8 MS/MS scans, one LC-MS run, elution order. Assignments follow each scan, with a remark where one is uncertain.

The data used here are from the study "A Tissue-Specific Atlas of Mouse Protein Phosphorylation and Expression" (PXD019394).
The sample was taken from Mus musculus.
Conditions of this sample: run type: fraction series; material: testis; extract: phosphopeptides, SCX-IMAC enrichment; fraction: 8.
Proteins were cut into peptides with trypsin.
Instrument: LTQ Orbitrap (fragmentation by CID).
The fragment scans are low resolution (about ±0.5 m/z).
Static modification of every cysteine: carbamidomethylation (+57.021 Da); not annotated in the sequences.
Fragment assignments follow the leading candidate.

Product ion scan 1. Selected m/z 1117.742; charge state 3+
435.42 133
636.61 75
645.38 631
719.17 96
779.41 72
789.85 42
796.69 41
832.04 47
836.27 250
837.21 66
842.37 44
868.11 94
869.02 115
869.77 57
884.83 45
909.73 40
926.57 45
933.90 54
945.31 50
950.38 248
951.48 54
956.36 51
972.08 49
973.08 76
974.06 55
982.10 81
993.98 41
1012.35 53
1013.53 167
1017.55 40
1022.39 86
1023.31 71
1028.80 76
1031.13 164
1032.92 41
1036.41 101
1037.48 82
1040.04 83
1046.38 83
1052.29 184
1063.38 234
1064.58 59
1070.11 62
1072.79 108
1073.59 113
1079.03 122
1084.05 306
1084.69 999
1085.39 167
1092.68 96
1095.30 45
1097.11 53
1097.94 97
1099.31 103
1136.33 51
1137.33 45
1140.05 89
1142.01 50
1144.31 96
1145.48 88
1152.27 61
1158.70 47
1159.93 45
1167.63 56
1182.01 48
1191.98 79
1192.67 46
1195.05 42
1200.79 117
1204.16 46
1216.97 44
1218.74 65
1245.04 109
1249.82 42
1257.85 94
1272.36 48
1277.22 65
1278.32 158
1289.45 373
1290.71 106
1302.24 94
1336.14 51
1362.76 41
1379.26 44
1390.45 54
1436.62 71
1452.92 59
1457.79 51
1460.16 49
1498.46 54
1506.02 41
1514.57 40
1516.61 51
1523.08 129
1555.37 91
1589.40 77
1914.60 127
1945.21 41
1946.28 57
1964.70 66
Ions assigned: [(779.41, "y6"), (836.27, "y7"), (950.38, "y8"), (1063.38, "y9"), (1289.45, "y11"), (645.38, "y11++"), (1436.62, "y12"), (1013.53, "y17++"), (1555.37, "b12"), (1914.60, "b15"), (1144.31, "b18++"), (1200.79, "b19++"), (1257.85, "b20++"), (1046.38, "y9-NH3"), (1523.08, "y25-H2O++"), (982.10, "b16-H3PO4++"), (1022.39, "b16-H2O++"), (1095.30, "b18-H3PO4++"), (1031.13, "b16++ or b17-H3PO4++"), (1084.69, "precursor-H3PO4+++"), (837.21, "y7 M+1"), (951.48, "y8 M+1")]
Likeliest peptide: WTS(ph)DEEDKSS(ph)DDDDEFPELNGPFCAER with an M+1 precursor
P(correct): 30%
Runners-up: WTS(ph)DEEDKS(ph)SDDDDEFPELNGPFCAER with an M+1 precursor - 25%; WT(ph)S(ph)DEEDKSSDDDDEFPELNGPFCAER with an M+1 precursor - 15%; WT(ph)SDEEDKSS(ph)DDDDEFPELNGPFCAER with an M+1 precursor - 15%
Neutral mass: 3350.204 Da (M+1 peak)

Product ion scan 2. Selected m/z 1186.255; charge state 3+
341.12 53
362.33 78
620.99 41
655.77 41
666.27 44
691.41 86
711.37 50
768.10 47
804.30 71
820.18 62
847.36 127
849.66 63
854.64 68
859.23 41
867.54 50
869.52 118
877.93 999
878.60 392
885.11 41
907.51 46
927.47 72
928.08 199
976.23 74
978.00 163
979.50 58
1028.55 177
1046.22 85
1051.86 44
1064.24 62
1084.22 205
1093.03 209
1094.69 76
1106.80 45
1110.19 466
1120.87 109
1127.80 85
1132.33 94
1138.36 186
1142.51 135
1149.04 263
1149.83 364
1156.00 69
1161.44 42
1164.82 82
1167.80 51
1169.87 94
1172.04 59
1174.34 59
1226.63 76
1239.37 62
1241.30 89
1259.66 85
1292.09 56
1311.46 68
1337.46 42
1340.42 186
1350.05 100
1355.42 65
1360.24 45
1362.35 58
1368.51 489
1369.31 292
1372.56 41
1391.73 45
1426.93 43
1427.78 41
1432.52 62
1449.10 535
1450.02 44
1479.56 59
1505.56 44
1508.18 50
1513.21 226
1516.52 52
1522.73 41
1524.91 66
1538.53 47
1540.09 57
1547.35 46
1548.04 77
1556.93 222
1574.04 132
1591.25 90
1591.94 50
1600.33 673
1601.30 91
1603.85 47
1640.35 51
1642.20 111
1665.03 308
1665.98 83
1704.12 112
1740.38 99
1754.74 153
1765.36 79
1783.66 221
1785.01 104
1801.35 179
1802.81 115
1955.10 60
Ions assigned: [(847.36, "y8"), (1226.63, "y11"), (1754.74, "y16"), (877.93, "y16++"), (927.47, "y17++"), (1955.10, "y18"), (978.00, "y18++"), (1028.55, "y19++"), (1149.04, "y21++"), (1340.42, "y25++"), (1368.51, "y26++"), (1449.10, "y27++"), (1513.21, "y28++"), (1556.93, "y29++"), (1600.33, "y30++"), (1665.03, "y31++"), (1110.19, "y31+++"), (820.18, "b7"), (1259.66, "b12"), (1372.56, "b13"), (859.23, "b8-H2O"), (1142.51, "b11-H2O")]
Likeliest peptide: NIESSECGPSVVIQTTVPFGVQHLEASEADVQK with an M+1 precursor
P(correct): 98%
Runners-up: none
Bonds covered: 15 of 32 | Source protein: Renalase (Rnls, A7RDN6) | Neutral mass: 3555.743 Da (M+1 peak)

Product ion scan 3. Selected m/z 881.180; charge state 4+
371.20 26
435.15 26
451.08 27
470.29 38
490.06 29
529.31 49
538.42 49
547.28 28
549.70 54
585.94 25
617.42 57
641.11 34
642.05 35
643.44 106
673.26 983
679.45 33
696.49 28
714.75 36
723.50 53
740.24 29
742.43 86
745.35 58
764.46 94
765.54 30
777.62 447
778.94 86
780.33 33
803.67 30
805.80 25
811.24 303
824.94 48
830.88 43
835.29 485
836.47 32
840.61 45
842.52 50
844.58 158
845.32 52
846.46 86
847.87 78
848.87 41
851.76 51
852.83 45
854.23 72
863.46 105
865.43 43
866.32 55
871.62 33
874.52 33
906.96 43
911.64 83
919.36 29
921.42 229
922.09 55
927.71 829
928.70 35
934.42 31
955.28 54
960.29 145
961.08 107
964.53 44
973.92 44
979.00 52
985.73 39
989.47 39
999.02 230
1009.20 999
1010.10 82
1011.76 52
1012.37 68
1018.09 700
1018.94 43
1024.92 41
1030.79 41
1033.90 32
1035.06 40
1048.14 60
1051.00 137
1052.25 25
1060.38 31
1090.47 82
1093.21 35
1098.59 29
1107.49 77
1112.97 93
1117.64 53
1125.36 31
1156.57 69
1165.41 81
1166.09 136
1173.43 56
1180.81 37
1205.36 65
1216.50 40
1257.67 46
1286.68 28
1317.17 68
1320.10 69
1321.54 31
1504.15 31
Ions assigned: [(919.36, "y8"), (643.44, "y11++"), (1009.20, "y17++"), (673.26, "y17+++"), (1165.41, "y20++"), (811.24, "y21+++"), (999.02, "y26+++"), (1018.09, "y27+++"), (1051.00, "y28+++"), (1112.97, "y29+++"), (371.20, "b3"), (470.29, "b4"), (989.47, "b9"), (1090.47, "b10"), (1035.06, "b19++"), (911.64, "y16-H3PO4++"), (777.62, "y20+++ or y13++"), (927.71, "y24+++ or b17++"), (960.29, "y17-H3PO4++ or y16++")]
Likeliest peptide: LAWVGDVFTTTPTDPRPLTS(ph)PLRQAADEEEK with an M+1 precursor
P(correct): 75%
Runners-up: LAWVGDVFTTTPTDPRPLT(ph)SPLRQ(deam)AADEEEK - 10%
Source protein: Protein PRRC2A (Prrc2a, Q7TSC1) | Neutral mass: 3520.691 Da (M+1 peak)

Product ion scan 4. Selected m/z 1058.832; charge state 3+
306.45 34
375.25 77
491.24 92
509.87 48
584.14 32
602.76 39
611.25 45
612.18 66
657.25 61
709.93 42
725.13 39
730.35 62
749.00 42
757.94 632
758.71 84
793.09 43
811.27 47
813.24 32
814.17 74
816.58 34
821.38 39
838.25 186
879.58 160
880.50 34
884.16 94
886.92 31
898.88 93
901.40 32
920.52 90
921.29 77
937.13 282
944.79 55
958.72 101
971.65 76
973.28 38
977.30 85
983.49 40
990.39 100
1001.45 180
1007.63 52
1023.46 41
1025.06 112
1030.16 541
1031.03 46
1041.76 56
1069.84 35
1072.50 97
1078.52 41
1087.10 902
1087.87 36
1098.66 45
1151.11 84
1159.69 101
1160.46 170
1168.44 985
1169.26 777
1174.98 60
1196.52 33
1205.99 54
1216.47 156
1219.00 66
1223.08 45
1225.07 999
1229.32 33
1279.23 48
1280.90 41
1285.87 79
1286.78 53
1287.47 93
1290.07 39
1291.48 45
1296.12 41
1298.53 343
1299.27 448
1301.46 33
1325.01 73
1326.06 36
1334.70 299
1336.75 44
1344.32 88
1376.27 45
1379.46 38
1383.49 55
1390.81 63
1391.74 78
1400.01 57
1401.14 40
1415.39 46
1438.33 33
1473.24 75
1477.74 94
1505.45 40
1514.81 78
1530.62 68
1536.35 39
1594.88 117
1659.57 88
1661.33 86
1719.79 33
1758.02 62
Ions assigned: [(375.25, "y3"), (730.35, "y6"), (1160.46, "y10"), (1514.81, "y13"), (757.94, "y13++"), (879.58, "y15++"), (937.13, "y16++"), (1030.16, "y17++"), (1087.10, "y18++"), (1168.44, "y19++"), (1225.07, "y20++"), (1298.53, "y21++"), (1473.24, "y24++"), (838.25, "b7"), (1001.45, "b8"), (1301.46, "b10"), (1659.57, "b13"), (1400.01, "b23++"), (1159.69, "y19-H2O++"), (1216.47, "y20-NH3++ or y20-H2O++")]
Likeliest peptide: LDDYAFLYNWDNEPKEDTTLQNLPMK with an M+1 precursor
P(correct): 99%
Runners-up: none
Bonds covered: 12 of 25 | Source protein: Acrosomal protein KIAA1210 (Kiaa1210, E9Q0C6) | Neutral mass: 3173.474 Da (M+1 peak)

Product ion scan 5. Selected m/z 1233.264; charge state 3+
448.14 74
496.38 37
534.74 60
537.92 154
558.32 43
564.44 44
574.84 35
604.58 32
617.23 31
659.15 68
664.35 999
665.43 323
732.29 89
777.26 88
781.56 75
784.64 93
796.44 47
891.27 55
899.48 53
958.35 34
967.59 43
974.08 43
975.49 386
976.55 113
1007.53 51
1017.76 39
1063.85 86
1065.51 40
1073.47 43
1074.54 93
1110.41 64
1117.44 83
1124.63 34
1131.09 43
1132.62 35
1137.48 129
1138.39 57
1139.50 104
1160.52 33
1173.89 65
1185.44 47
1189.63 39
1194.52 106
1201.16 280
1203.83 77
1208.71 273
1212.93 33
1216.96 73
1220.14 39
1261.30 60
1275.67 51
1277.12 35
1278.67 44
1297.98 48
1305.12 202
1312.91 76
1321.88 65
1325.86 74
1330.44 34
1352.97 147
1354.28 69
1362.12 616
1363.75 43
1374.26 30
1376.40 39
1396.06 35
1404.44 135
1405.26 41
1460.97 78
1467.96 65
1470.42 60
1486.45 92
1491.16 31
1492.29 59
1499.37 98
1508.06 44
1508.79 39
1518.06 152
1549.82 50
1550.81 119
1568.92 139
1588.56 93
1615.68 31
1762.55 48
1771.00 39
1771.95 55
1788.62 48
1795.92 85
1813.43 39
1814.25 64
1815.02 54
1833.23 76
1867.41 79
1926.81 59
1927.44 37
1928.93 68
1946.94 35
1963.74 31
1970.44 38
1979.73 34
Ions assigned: [(664.35, "y6"), (975.49, "y9"), (1074.54, "y10"), (537.92, "y10++"), (1189.63, "y11"), (1568.92, "y14"), (1771.00, "y16"), (1404.44, "y26++"), (1460.97, "y27++"), (448.14, "b4"), (891.27, "b8"), (1065.51, "b20++"), (1139.50, "b21++"), (1362.12, "b25++"), (1550.81, "y14-H2O"), (1352.97, "b25-H2O++"), (1518.06, "b28++ or y28++"), (665.43, "y6 M+1"), (976.55, "y9 M+1")]
Likeliest peptide: (carb)-MDSASQDINLNSPNKGVLSDFMTDVPVDPGVVHR
P(correct): 25%
Runners-up: none
Neutral mass: 3696.770 Da

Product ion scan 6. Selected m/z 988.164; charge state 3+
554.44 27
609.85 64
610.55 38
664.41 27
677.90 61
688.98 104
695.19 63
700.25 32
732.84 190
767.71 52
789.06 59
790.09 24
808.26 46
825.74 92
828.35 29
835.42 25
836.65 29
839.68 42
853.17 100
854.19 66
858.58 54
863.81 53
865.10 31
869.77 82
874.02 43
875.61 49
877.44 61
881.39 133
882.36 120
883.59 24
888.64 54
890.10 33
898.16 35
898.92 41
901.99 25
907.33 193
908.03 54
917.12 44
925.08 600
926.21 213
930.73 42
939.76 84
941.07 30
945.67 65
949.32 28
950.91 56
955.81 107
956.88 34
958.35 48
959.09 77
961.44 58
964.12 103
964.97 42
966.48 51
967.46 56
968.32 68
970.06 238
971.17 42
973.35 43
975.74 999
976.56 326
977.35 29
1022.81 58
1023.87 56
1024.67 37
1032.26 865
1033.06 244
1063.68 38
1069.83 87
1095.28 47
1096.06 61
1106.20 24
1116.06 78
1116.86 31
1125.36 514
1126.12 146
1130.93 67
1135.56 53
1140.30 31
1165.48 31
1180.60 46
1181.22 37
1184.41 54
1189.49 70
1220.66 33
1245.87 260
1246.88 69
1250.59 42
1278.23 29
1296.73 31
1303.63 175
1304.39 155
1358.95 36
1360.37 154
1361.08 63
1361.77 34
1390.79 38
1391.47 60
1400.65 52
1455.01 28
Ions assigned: [(688.98, "y12++"), (732.84, "y13++"), (925.08, "y17++"), (975.74, "y18++"), (1032.26, "y19++"), (1125.36, "y20++"), (1303.63, "y23++"), (869.77, "y23+++"), (1360.37, "y24++"), (907.33, "y24+++"), (881.39, "b7-H2O")]
Likeliest peptide: ELLDNQWLTGNTLSSARPTNVLEMMK with an M+1 precursor
P(correct): 85%
Runners-up: ELLDNQWLTGNTLSSARPTN(deam)VLEMMK - 10%
Bonds covered: 8 of 25 | Source protein: Serine/threonine-protein kinase 33 (Stk33, Q924X7) | Neutral mass: 2961.470 Da (M+1 peak)

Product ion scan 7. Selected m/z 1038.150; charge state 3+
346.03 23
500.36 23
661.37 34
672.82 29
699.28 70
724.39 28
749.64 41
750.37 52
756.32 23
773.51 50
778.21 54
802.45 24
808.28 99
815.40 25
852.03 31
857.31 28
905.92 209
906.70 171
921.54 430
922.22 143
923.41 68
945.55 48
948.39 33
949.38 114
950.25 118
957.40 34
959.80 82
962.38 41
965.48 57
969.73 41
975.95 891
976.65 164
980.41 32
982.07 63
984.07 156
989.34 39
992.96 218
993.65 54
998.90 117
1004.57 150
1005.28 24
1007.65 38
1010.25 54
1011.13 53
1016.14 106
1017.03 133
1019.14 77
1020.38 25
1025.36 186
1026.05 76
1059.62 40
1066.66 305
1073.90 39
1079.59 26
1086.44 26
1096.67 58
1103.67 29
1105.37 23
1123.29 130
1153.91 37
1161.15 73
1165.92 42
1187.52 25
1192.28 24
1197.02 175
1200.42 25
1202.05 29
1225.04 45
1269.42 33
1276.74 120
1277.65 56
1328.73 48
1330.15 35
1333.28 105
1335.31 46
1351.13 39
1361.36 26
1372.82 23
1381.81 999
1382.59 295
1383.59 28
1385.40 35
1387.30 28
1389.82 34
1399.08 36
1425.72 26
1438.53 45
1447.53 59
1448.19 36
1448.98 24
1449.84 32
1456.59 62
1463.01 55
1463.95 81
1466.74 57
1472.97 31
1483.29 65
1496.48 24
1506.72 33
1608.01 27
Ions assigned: [(1269.42, "y11"), (808.28, "y14++"), (905.92, "y16++"), (949.38, "y17++"), (992.96, "y18++"), (1066.66, "y19++"), (1123.29, "y20++"), (1197.02, "y21++"), (1276.74, "y22++"), (1333.28, "y23++"), (1381.81, "y24++"), (921.54, "y24+++"), (975.95, "y25+++"), (1506.72, "y26++"), (980.41, "b8"), (922.22, "b16++"), (1483.29, "b26++"), (1025.36, "y9-H2O"), (984.07, "y18-H2O++"), (998.90, "y26-H2O+++")]
Likeliest peptide: VSYPLCFIFSSPVGCKPEQQMMYAGSK with an M+1 precursor
P(correct): 90%
Runners-up: none
Bonds covered: 14 of 26 | Neutral mass: 3111.428 Da (M+1 peak)

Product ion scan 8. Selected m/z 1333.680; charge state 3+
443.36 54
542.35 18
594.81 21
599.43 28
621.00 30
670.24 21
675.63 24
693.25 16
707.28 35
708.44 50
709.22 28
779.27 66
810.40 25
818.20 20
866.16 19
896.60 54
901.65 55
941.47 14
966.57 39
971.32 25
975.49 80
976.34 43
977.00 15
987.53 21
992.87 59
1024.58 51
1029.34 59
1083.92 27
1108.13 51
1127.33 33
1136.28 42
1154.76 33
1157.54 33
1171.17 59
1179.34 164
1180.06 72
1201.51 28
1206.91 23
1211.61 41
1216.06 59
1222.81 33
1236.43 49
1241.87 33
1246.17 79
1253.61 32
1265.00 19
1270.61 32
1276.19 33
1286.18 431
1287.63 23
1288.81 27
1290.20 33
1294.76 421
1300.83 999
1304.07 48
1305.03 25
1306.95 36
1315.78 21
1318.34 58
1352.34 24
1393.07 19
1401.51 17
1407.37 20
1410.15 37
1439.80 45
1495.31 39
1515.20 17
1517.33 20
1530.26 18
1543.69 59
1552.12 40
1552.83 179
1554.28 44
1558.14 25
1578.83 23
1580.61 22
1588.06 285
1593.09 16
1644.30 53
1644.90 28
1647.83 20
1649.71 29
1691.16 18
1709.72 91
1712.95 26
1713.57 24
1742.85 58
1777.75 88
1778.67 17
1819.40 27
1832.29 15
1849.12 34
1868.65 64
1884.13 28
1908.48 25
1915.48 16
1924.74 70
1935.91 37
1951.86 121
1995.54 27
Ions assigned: [(1179.34, "y10"), (1294.76, "y11"), (1777.75, "y16"), (1849.12, "y17"), (975.49, "y18++"), (1253.61, "y23++"), (1439.80, "y27++"), (1588.06, "y30++"), (1644.30, "y31++"), (1216.06, "b23++"), (1410.15, "b27++"), (1300.83, "precursor-H3PO4+++"), (1778.67, "y16 M+1")]
Likeliest peptide: S(ph)TSLLELAPKPTSSINTIDTAPLSSVDSLINKFDSQK with an M+1 precursor
P(correct): 55%
Runners-up: STS(ph)LLELAPKPTSSINTIDTAPLSSVDSLINKFDSQK with an M+1 precursor - 15%; S(ph)TSLLELAPKPTSSIN(deam)TIDTAPLSSVDSLINKFDSQK - 10%; ST(ph)SLLELAPKPTSSINTIDTAPLSSVDSLINKFDSQK with an M+1 precursor - 5%
Source protein: Cingulin (Cgn, P59242) | Neutral mass: 3998.018 Da (M+1 peak)